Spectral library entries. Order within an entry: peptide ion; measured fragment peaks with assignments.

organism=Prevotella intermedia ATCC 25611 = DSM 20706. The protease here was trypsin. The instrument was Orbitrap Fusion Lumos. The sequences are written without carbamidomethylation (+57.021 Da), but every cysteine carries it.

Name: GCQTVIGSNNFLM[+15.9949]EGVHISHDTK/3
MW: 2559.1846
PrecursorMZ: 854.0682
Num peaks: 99
110.071 21 imm. H
110.219 8
115.684 8
120.081 11 imm. F
121.479 9
124.424 9
129.102 47 y1-H2O
136.075 17
147.113 44 y1
162.794 12
171.149 67
176.322 12
176.677 14
190.065 37 a2
196.048 13
199.144 56
201.032 28
201.123 41
210.588 14
212.103 56
218.059 65 b2
226.119 19
230.114 38
240.135 22
248.161 99 y2
266.151 21
277.155 26
284.160 19
297.156 20
300.156 17
311.171 30 int(QTV-H2O)
318.124 19 a3
329.182 20 int(QTV)
339.166 19
346.118 32 b3
346.176 19
351.946 17
363.188 27 y3
364.440 18
372.134 19
400.165 29
410.964 16
429.156 90 b4-H2O
445.770 15
447.166 31 b4
451.021 16
500.249 26 y4
501.213 23
511.196 20
513.307 17
528.223 37 b5-H2O
571.257 19
587.280 99 y5
590.273 18
616.275 20
633.294 21
660.815 20
683.819 32
695.349 21
700.362 39 y6
724.402 33
740.374 29
795.436 19
796.441 39
822.977 39
835.408 20
837.422 71 y7
844.939 20
879.418 36 y15²⁺
895.505 25
919.444 50 y17-CH4SO²⁺
922.935 29 y16²⁺
932.459 23
942.938 21 y17-NH3²⁺
943.438 31 y17-NH3²⁺+i
951.445 100 y17²⁺
967.488 31
975.989 36 y18-CH4SO²⁺
981.550 91
993.515 53 y9
996.459 46
1007.986 79 y18²⁺
1046.495 25
1058.521 23
1093.645 26
1094.638 49
1108.559 24
1122.547 39 y10
1123.566 23
1181.109 26
1205.588 35 y11-CH4SO
1206.591 56
1207.727 34
1237.598 22
1269.585 44 y11
1294.629 43
1318.681 39 y12-CH4SO
1320.651 21
1382.676 30 y12
ID confidence: 0.99

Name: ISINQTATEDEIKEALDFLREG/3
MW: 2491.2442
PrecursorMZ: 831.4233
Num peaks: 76
110.004 8
112.606 10
120.080 57 imm. F
126.379 9
129.102 65
130.065 15
136.075 29
137.290 11
138.115 10
147.113 11
149.142 12
157.975 10
162.091 70
173.128 70 a2
175.119 22
178.245 22
183.113 14 b2-H2O
185.230 12
201.123 84 b2
227.402 16
228.134 22 int(IN)
240.134 14
243.109 48 int(NQ)
246.124 32
253.411 13
258.904 14
262.151 75
262.165 19
274.118 22
275.176 60
296.197 20 b3-H2O
303.139 15
326.146 24
344.155 15 y3-NH3
408.359 14
425.820 14
474.266 22 y4
621.336 100 y5
736.362 53 y6
795.040 15
804.430 19
809.374 18
809.716 38
849.448 44 y7
882.934 26 y15²⁺
883.433 36 y15²⁺+i
909.957 18
918.456 59 y16²⁺
920.488 72 y8
929.006 21
942.428 17
968.978 68 y17²⁺
1024.496 47 y18-NH3²⁺
1030.550 17
1033.001 20 y18²⁺
1033.488 28
1049.527 98 y9
1073.010 19
1073.982 22
1081.529 34 y19-NH3²⁺
1082.990 54
1090.028 52 y19²⁺
1094.556 31
1105.088 17
1115.491 24
1147.074 16
1177.624 84 y10
1190.084 17 y21²⁺
1190.594 42 y21²⁺+i
1215.576 22
1290.709 41 y11
1520.572 17
1534.771 22 y13
1536.773 25
1663.803 21 y14
1764.863 38 y15
ID confidence: 0.99

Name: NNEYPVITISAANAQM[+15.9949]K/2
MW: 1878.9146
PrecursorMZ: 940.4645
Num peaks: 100
110.071 2
129.102 4 y1-H2O
136.076 6 imm. Y
147.113 4 y1
169.133 12 int(PV-CO)
175.119 3
184.071 10
195.040 6
197.128 18 int(PV)
201.098 4 a2
212.066 21 b2-NH3
215.139 4 int(IT)
229.093 91 b2
244.093 5 int(NE)
247.108 2
261.124 4 int(YP)
265.117 2
294.148 8 y2
299.099 2
310.212 8 int(PVI)
323.098 5
324.083 8
330.141 6 a3
340.125 7 b3-H2O
341.109 26 b3-NH3
341.182 4
355.196 3
358.135 100 b3
358.208 3 y3-CH4SO
360.192 6 int(YPV)
389.146 3 int(NEY-H2O)
393.250 9
397.184 2
398.166 2
404.196 4 y3-H2O
405.180 4 y3-NH3
407.156 6 int(NEY)
411.260 6 int(PVIT)
415.193 3
417.140 4
422.206 3 y3
426.232 2
429.247 4 y4-CH4SO
441.139 5
444.243 2
458.167 3
476.178 5
487.147 3
493.207 3 a4
493.243 9 y4
504.171 5 b4-NH3
506.333 6
521.198 9 b4
524.345 2 int(PVITI)
526.224 2
528.277 2
543.288 8 y5-CH4SO
573.232 3
574.321 3
590.258 3 y5-NH3
593.362 3
607.285 9 y5
611.375 2 int(PVITIS)
614.326 7 y6-CH4SO
618.251 2 b5
646.392 2
664.401 2
667.343 2
672.301 2
678.323 10 y6
682.414 2
685.361 7 y7-CH4SO
700.290 2 b6-NH3
735.441 2
749.359 6 y7
753.450 3
755.366 3
772.393 19 y8-CH4SO
830.395 2 b7
836.391 21 y8
867.490 3
885.476 8 y9-CH4SO
938.530 4
949.474 8 y9
969.498 3
986.524 20 y10-CH4SO
1050.520 17 y10
1099.605 9 y11-CH4SO
1101.600 3
1163.606 8 y11
1198.670 5 y12-CH4SO
1262.670 3 y12
1277.724 2
1278.704 6
1295.725 34 y13-CH4SO
1342.716 2
1359.723 29 y13
1458.784 2 y14-CH4SO
1459.802 3
1523.780 3
ID confidence: 0.99

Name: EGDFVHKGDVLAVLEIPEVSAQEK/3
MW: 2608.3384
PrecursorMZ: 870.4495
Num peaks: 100
110.071 47 imm. H
120.080 62 imm. F
129.102 71 y1-H2O
130.086 17 y1-NH3
136.076 45
143.118 19
147.113 41 y1
159.092 13
171.113 17
175.119 23
178.242 25
183.149 12
185.092 10
185.128 12
197.128 21
199.107 13
199.180 11
201.123 15
213.159 11
215.139 13
216.098 10
218.150 20
226.118 10
227.102 14
234.145 15
235.075 13
243.134 16
256.093 18
258.145 24 y2-H2O
269.125 21
272.172 15
274.103 16 a3
283.144 11
286.153 11
289.187 19
299.136 15
300.156 9
321.177 19
326.171 16 int(PEV)
329.181 11
345.123 9
363.134 64
373.173 21
386.204 12 y3-H2O
387.188 17 y3-NH3
397.183 15
402.272 22
404.215 13 y3
443.235 16
444.229 18 y8²⁺
448.226 10
475.252 11 y4
476.218 25
486.258 11
520.240 10
562.284 24 y5
574.779 15
576.297 9
595.283 14
612.300 14 int(PEVSAQ)
620.822 17
626.321 11
634.821 26 b12²⁺
638.400 14
661.350 21 y6
684.354 11 b13²⁺
742.903 16
744.401 10
744.906 10
751.410 43
751.911 51
805.383 12
818.871 10
819.384 11
824.945 17
825.446 27
851.418 9
852.425 11
862.391 11
864.422 13
887.448 100 y8
947.494 12
971.526 10
972.525 34
985.431 11 b9
991.592 14
998.507 43
1000.525 23 y9
1084.514 17 b10
1100.552 16
1105.635 23
1111.558 10 y10-H2O
1129.582 19 y10
1213.635 12
1242.659 16 y11
1268.623 11 b12
1404.759 13
1487.797 11
1501.812 55
1649.889 11
ID confidence: 0.99